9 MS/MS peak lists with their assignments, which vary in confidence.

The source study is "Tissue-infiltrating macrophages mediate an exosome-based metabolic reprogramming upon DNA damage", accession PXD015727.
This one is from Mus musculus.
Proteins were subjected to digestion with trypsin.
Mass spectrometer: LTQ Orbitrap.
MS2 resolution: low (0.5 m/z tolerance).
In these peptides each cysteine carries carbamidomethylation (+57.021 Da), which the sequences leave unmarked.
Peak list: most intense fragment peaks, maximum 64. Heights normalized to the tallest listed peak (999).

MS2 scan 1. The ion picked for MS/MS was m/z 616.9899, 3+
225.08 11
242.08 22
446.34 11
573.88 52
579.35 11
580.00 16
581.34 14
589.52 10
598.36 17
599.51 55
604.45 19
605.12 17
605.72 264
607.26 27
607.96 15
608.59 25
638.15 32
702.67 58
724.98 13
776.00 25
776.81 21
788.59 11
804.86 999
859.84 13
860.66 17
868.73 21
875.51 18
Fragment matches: y8++ (573.88) | y9++ +Q (638.15) | y10++ +E (702.67) | y11++ +F (776.00) | y12++ +G (804.86) | y13++ +Q (868.73) | b2 +LQ (242.08)
First choice: LQGFEQQWYRQPLR, probable
Modified residues: none
Backbone bonds with an ion: 6 of 13
Residues the ladder does not order: Q7-R14

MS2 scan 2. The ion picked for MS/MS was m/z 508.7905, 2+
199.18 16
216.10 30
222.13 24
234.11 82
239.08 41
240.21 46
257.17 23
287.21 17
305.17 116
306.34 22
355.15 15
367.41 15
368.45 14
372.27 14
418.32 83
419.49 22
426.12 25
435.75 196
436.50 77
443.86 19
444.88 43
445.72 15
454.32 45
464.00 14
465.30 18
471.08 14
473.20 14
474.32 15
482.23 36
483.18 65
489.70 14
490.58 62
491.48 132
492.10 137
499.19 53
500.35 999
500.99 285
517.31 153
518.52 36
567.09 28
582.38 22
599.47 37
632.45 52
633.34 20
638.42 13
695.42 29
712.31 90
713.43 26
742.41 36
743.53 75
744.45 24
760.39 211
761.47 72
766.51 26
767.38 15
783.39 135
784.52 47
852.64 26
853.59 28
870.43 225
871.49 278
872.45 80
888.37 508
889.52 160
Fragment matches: y2 +SK (234.11) | y3 +A (305.17) | y4 +I (418.32) | y5 +V (517.31) | y6 +D (632.45) | y7 +Q (760.39) | y8 +Q (888.37) | y8++ (444.88) | b2 +KQ (257.17) | b6 (712.31) | b7 +A (783.39) | b8 +S (870.43) | y2-H2O (216.10) | y7-H2O (742.41) | y8-NH3 (871.49) | b2-H2O (239.08) | b2-NH3 (240.21) | b4-H2O (482.23) | b4-NH3 (483.18) | b6-NH3 (695.42) | b8++ or y8-H2O++ (435.75) | y4 iso1 (419.49) | y6 iso1 (633.34) | b6 iso1 (713.43) | y7 iso1 (761.47) | b7 iso1 (784.52) | y8-NH3 iso1 (872.45) | y8 iso1 (889.52)
First choice: KQQDVIASK, confident
Modified residues: none
Backbone bonds with an ion: 8 of 8
Residues the ladder does not order: none

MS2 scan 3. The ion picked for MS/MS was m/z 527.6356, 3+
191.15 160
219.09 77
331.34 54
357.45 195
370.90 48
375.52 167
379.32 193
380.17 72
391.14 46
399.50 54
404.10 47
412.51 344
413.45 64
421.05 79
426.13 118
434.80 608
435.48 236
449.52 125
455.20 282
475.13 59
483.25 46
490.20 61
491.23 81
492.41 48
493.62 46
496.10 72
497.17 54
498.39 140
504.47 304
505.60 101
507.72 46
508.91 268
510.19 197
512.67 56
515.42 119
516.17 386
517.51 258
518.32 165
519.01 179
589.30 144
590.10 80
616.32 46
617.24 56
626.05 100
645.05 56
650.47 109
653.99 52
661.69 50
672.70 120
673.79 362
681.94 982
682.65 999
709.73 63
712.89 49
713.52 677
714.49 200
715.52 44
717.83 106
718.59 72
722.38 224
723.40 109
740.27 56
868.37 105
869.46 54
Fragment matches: y3 +IAK (331.34) | y5 +AI (515.42) | y6 +T (616.32) | y7 +P (713.52) | y7++ (357.45) | y11++ (589.30) | y13++ +GQ (681.94) | b2 +AF (219.09) | b4 +GQ (404.10) | b5 +A (475.13) | b7 +KH (740.27) | b7++ (370.90) | b8 +Q (868.37) | b8++ (434.80) | b9++ +P (483.25) | b12++ +TAI (626.05) | b13++ +I (682.65) | b14++ +A (717.83) | b7-H2O (722.38) | a2 (191.15) | y7 iso1 (714.49) | b7-H2O iso1 (723.40) | b8 iso1 (869.46)
First choice: AFGQAKHQPTAIIAK, confident
Modified residues: none
Backbone bonds with an ion: 10 of 14
Residues the ladder does not order: A1-F2, G3-Q4, K6-H7, A11-I12

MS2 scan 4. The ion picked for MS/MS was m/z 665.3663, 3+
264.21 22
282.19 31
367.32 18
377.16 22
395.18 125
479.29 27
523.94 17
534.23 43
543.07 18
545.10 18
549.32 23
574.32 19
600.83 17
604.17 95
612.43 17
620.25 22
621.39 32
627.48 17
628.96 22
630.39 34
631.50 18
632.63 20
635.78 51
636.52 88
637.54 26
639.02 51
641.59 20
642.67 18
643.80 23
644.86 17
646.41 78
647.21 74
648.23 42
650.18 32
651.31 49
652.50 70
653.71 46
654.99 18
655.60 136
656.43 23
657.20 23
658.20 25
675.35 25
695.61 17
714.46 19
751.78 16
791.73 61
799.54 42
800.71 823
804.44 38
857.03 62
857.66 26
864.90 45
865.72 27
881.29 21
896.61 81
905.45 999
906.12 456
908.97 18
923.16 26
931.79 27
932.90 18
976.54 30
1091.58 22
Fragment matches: y6 (675.35) | y8 +TE (905.45) | y9 +A (976.54) | y10 +D (1091.58) | y15++ (800.71) | y16++ +I (857.03) | y17+++ +P (604.17) | y18+++ +P (636.52) | b3 +SPP (282.19) | b4 +I (395.18) | y17-H2O++ (896.61) | b3-H2O (264.21) | b4-H2O (377.16)
First choice: SPPIPLAKVDATEQTDLAK, confident
Modified residues: none
Backbone bonds with an ion: 8 of 18
Residues the ladder does not order: P5-V9, T12-E13, Q14-K19

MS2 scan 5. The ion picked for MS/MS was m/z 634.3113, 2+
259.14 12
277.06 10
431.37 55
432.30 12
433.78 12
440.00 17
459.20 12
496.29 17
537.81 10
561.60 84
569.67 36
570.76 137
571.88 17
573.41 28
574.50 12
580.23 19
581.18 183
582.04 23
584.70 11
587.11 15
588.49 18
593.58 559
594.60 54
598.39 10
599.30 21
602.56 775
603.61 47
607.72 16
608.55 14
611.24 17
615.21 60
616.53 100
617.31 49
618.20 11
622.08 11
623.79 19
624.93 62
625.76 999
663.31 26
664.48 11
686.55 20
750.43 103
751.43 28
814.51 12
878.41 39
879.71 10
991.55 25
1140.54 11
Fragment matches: y6 (663.31) | y7 +S (750.43) | y8 +K (878.41) | y9 +I (991.55) | y10++ +M[+15.9949] (569.67) | parent-H2O++ (625.76) | y6 iso1 (664.48) | y7 iso1 (751.43)
First choice: EM[+15.9949]IKSGM[+15.9949]NVAR, confident
Modified residues: oxidation on M2 and oxidation on M7
Backbone bonds with an ion: 5 of 10
Residues the ladder does not order: G6-R11

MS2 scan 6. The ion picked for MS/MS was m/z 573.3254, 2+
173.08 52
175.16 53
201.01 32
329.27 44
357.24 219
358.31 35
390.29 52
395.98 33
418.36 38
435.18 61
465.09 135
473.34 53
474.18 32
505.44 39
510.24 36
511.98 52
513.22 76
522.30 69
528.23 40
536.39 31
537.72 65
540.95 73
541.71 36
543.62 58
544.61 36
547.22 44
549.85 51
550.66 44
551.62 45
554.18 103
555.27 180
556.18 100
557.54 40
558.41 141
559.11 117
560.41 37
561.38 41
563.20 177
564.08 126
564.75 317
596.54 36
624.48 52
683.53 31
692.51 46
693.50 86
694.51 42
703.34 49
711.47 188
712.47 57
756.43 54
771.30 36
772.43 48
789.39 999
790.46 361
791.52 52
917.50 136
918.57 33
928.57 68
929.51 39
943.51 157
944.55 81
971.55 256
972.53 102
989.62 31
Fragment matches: y1 +R (175.16) | y6 (703.34) | y7 +S (790.46) | y9 +QA (989.62) | b7 (771.30) | b9 +SI (971.55) | y3-H2O (357.24) | y7-H2O (772.43) | a9 (943.51) | parent-H2O++ (564.75) | y7 iso1 (791.52) | b9 iso1 (972.53)
First choice: RQASLSQSIR, likely

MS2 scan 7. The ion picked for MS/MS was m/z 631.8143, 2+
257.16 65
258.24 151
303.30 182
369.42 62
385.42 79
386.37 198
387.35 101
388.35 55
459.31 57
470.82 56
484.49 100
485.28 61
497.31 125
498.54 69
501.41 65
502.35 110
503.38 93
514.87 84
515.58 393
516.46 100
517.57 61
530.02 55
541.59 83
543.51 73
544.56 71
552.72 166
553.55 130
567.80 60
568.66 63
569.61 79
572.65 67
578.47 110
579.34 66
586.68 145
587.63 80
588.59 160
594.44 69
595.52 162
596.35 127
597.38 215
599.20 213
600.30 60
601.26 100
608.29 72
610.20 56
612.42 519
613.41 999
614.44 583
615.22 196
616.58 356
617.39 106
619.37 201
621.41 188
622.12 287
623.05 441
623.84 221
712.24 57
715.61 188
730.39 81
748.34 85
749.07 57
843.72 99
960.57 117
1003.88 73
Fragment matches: y2 +RK (303.30) | y4 +PD (515.58) | y5 +T (616.58) | y6 +V (715.61) | y7 +Q (843.72) | y8++ +C (502.35) | y10++ +AT (588.59) | b7 (748.34) | b9 +PD (960.57) | b7-H2O (730.39) | parent-H2O++ (623.05) | y4 iso1 (516.46) | y5 iso1 (617.39)
First choice: SATCQVTPDRK, confident
Modified residues: only the fixed ones
Backbone bonds with an ion: 7 of 10
Residues the ladder does not order: A2-T3, P8-D9, R10-K11

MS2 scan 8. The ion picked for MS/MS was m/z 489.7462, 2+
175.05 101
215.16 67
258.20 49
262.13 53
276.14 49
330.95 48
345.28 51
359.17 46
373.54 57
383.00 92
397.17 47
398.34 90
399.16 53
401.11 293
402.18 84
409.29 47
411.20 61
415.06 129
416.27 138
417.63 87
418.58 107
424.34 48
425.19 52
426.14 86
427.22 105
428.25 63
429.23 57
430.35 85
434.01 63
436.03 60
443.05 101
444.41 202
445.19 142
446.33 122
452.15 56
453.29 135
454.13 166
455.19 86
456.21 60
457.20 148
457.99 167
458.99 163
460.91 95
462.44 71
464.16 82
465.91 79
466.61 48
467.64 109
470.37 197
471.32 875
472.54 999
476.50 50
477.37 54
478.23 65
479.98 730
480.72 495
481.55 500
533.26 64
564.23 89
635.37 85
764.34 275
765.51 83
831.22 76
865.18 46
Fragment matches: y1 +R (175.05) | y2 +S (262.13) | y4 +QS (477.37) | y5 +S (564.23) | y6 +A (635.37) | y7 +E (764.34) | b2 +IT (215.16) | b4 +EA (415.06) | b4-H2O (397.17) | parent-H2O++ (480.72) | parent-NH3++ (481.55) | y7 iso1 (765.51)
First choice: ITEASQSSR, confident
Modified residues: none
Backbone bonds with an ion: 6 of 8
Residues the ladder does not order: I1-T2, Q6-S7

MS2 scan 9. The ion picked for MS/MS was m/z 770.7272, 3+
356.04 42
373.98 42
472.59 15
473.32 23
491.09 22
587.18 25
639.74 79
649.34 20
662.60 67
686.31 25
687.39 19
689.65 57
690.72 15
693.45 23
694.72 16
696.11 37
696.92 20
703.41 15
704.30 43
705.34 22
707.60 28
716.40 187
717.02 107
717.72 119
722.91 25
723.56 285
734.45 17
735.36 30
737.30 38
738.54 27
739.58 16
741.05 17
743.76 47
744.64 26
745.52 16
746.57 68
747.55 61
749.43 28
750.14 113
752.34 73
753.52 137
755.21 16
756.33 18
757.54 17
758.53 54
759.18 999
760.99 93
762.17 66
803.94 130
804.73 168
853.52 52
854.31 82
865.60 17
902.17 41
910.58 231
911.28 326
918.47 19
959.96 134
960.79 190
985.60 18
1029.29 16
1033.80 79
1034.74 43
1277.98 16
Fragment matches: y6 (759.18) | y11++ (696.11) | y12++ +T (746.57) | y13++ +D (803.94) | y14++ +V (853.52) | y15++ +N (910.58) | y16++ +V (959.96) | b4 (491.09) | b6 +NV (704.30) | b4-H2O (473.32) | b5-H2O (587.18) | b6-H2O (686.31) | b6 iso1 (705.34)
First choice: [+42.0106]-TTM[+15.9949]VNVDTLPEYEKSQIKR, probable
Modified residues: acetylation on the N-terminus and oxidation on M3
Backbone bonds with an ion: 7 of 18
Residues the ladder does not order: T1-M3, L9-E13, K14-R19